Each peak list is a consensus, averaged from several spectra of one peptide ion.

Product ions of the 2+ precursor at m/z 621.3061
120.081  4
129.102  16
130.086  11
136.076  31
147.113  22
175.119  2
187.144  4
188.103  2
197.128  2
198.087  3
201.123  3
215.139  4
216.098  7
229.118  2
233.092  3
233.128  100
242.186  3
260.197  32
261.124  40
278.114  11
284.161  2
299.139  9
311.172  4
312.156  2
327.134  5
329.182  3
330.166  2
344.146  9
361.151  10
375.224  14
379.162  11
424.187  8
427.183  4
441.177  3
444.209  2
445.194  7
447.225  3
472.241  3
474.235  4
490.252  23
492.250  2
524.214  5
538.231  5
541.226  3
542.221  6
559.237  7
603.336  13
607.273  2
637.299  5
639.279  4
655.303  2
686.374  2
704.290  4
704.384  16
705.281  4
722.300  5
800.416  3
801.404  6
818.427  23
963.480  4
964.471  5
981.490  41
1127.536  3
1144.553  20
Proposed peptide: PYYNTIDDLK (very high)
Modified residues: none
Formula: C57H84N12O19
Intensity explained: 90%
Organism: Homo sapiens
Labelled peaks:
120.081  4 none
129.102  16 y1-18
130.086  11 y1-17
136.076  31 Y immonium
147.113  22 y1
175.119  2 none
187.144  4 internal TI-28
188.103  2 internal NT-28
197.128  2 internal TI-18
198.087  3 internal NT-18
201.123  3 internal ID-28
215.139  4 internal TI
216.098  7 internal NT
229.118  2 internal ID
233.092  3 none
233.128  100 a2
242.186  3 y2-18
260.197  32 y2
261.124  40 b2
278.114  11 internal YN
284.161  2 none
299.139  9 internal YY-28
311.172  4 internal NTI-18
312.156  2 internal TID-18
327.134  5 internal YY
329.182  3 internal NTI
330.166  2 internal TID
344.146  9 internal IDD
361.151  10 internal YNT-18
375.224  14 y3
379.162  11 internal YNT
424.187  8 b3
427.183  4 none
441.177  3 internal YYN
444.209  2 internal NTID
445.194  7 internal TIDD
447.225  3 none
472.241  3 y4-18
474.235  4 none
490.252  23 y4
492.250  2 internal YNTI
524.214  5 none
538.231  5 b4
541.226  3 none
542.221  6 internal YYNT
559.237  7 none
603.336  13 y5
607.273  2 none
637.299  5 none
639.279  4 b5
655.303  2 none
686.374  2 y6-18
704.290  4 none
704.384  16 y6
705.281  4 none
722.300  5 none
800.416  3 y7-18
801.404  6 y7-17
818.427  23 y7
963.480  4 y8-18
964.471  5 y8-17
981.490  41 y8
1127.536  3 y9-17
1144.553  20 y9

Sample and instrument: Sample: Homo sapiens. The method of fragmentation was HCD.